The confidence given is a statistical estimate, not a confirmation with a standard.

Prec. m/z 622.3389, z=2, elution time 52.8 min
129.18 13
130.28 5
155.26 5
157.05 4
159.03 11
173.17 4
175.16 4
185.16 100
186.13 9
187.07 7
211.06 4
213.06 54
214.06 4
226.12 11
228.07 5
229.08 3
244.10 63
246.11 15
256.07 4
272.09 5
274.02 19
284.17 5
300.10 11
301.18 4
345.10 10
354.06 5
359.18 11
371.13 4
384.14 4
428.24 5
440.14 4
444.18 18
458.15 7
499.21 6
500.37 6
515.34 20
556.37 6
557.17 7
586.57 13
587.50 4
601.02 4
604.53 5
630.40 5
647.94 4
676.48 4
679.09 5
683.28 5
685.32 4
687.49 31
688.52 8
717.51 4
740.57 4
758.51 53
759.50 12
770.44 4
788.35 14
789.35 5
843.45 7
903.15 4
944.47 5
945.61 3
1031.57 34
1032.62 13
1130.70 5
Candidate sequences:
  IVSWATAGVDPK [0.99]
Modified residues: none
Chemical formula: C57H90N14O17
Mass error: +1.9 ppm
Matched intensity: 66%
Backbone bonds with an ion: 9 of 11
Ion assignments: a2 at 185.16 | y2 at 244.10 | b2 at 213.06 | y8 at 758.51 | y10 at 1031.57 | y7 at 687.49 | y5 at 515.34 | y10 M+1 at 1032.62 | y6 at 586.57 | y1-H2O at 129.18 | y8 M+1 at 759.50 | y3 at 359.18 | immonium W at 159.03 | b3 at 300.10 | y2-H2O at 226.12 | y7 M+1 at 688.52 | y11 at 1130.70 | y9 at 944.47 | a3 at 272.09 | a6 at 630.40 | y4-H2O at 440.14 | y6 M+1 at 587.50 | y9 M+1 at 945.61

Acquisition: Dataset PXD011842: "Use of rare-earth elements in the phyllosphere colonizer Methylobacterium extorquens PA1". Origin (species): Methylorubrum extorquens PA1. Digestion protease: trypsin. Instrument and fragmentation method: Orbitrap Fusion, HCD. Low-resolution MS/MS; allow 0.5 m/z on fragment masses.